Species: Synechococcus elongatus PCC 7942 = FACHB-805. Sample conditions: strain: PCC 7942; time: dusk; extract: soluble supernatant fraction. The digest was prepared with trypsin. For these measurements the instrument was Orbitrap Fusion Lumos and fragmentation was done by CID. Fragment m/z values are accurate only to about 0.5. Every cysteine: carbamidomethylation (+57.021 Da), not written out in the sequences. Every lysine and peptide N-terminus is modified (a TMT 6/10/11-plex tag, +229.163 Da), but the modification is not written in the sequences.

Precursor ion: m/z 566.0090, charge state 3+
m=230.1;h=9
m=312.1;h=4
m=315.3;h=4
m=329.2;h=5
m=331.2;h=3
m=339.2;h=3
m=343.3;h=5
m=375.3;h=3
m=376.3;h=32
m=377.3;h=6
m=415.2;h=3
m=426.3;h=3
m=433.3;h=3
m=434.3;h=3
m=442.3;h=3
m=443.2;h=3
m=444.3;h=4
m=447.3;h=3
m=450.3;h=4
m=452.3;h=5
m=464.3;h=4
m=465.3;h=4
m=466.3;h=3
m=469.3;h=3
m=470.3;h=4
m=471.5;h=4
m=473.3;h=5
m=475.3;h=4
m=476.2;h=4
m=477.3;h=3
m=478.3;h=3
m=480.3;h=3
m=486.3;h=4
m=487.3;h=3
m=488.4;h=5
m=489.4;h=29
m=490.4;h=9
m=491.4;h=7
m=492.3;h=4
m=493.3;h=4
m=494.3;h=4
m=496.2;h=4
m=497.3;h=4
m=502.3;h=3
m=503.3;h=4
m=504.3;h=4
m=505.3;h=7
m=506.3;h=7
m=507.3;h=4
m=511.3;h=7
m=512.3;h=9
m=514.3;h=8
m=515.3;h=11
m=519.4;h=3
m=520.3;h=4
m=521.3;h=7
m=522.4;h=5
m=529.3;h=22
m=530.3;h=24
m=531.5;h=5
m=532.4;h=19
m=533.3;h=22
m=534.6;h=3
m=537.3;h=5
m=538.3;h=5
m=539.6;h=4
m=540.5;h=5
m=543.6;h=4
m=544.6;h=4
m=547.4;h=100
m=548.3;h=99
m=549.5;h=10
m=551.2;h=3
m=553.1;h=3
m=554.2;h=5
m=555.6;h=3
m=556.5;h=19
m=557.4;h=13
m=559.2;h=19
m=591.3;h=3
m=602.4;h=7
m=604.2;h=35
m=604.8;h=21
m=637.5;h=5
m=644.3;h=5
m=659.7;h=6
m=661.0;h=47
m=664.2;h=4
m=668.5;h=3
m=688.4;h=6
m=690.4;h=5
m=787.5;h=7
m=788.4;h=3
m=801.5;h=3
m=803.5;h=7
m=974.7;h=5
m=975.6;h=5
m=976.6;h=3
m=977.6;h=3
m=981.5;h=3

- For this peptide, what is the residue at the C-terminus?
  That is lysine (K).

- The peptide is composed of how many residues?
  11 residues long.

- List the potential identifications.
  1) SFTVMADLILK: 99%

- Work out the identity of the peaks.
  y1+ = 376.3, y1+ isotope = 377.3, b2+ = 464.3, y2+ = 489.4, y2+ isotope = 490.4, b3-H2O+ or b8++ = 547.4, y3+ = 602.4, b9++ = 604.2, b10++ = 661.0, b7+ = 981.5

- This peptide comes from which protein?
  Photosystem I assembly protein Ycf3 (ycf3, Q31KR8), residues 14 to 24.

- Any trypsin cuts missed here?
  Count: 0.

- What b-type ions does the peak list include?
  b2, b7, b9 and b10.